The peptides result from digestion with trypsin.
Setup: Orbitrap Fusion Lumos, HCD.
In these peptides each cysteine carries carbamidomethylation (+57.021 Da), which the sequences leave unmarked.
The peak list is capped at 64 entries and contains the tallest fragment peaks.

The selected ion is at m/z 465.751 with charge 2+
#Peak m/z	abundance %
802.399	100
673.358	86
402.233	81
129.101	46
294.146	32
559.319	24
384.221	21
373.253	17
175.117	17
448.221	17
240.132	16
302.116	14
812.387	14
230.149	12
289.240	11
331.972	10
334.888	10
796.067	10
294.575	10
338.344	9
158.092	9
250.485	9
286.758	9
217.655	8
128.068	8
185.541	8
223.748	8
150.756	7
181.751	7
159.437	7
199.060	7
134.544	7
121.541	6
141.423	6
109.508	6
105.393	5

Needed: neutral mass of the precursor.
Take the m/z, subtract 1.00728, multiply what remains by 2, and you get 929.487 Da.

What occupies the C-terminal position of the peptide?
Residue: arginine (R).

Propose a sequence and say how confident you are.
* KENGEVVR - very strong, 99%

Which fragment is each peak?
158.092 y1-NH3
175.117 y1
230.149 a2
240.132 b2-H2O
373.253 y3
559.319 y5
673.358 y6
802.399 y7

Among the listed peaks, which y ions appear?
y1, y3, y5, y6 and y7.

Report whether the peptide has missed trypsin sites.
Missed cleavages: 1; C-terminal to K1.

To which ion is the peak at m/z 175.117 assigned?
m/z 175.117, ion y1, the last residue (R), charge 1+.